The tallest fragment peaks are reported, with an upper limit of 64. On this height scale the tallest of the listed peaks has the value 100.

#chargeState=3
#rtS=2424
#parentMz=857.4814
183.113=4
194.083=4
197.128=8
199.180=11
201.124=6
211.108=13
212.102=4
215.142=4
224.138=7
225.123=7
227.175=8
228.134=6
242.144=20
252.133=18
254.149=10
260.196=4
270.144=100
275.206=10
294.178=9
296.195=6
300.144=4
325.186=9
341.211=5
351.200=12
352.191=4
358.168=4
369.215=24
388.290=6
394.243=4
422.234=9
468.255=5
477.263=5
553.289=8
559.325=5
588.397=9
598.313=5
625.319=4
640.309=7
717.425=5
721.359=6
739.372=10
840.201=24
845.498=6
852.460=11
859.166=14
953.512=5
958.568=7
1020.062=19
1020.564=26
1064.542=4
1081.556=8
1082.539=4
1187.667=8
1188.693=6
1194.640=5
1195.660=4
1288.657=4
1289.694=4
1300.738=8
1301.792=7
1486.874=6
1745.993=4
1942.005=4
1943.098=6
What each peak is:
ion	m/z
VGA internal	228.134
a2	242.144
b2-H2O	252.133
PVG internal	254.149
b2	270.144
y2	275.206
PPV internal	294.178
PVGA internal	325.186
a3	341.211
b3-H2O	351.200
b3-NH3	352.191
b3	369.215
y3	388.290
y5	588.397
y7	845.498
b9	953.512
y19^2	1020.062
y19^2 M+1	1020.564
y13	1486.874
y16	1745.993
ID: [Acetyl]-VQVYPPVGAMSVLTQLQESLLKK, 0.35
Precursor neutral mass: 2569.422 Da

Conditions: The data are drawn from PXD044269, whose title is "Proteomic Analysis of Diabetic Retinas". Sample: Mus musculus. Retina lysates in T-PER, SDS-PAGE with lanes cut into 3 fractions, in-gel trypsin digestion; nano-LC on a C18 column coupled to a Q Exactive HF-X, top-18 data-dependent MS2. Sample details: strain: C57BL/6J; material: retina; extract: global proteome (no glycan enrichment). Cleaved with trypsin. Ion dissociation was performed by HCD.